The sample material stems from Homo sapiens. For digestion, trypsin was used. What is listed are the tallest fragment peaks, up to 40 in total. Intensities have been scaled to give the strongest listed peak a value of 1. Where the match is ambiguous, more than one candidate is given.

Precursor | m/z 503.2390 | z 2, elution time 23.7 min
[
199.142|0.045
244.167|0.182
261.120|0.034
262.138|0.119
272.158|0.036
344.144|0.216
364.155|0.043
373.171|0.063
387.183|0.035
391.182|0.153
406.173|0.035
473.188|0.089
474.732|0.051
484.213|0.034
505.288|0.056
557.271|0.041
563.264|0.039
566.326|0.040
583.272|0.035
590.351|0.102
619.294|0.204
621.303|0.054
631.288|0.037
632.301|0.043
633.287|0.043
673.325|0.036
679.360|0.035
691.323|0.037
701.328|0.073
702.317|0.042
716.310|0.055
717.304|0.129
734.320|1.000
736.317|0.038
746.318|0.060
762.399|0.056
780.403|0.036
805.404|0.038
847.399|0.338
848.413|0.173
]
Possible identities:
1. [+57.0215]-TIDDLEDK [85%]
Precursor mass error: -2.8 ppm | Matched intensity: 67% | Bond coverage: 5 of 7 | Species: Homo sapiens | Precursor neutral mass: 1004.463 Da
Fragment annotation: a2 at 244.167, y2 at 262.138, b2 at 272.158, IDD internal at 344.144, y3-H2O at 373.171, b3 at 387.183, y3 at 391.182, DDLE internal at 473.188, b4-H2O at 484.213, y5 at 619.294, y6-H2O at 716.310, y6-NH3 at 717.304, y6 at 734.320, y7 at 847.399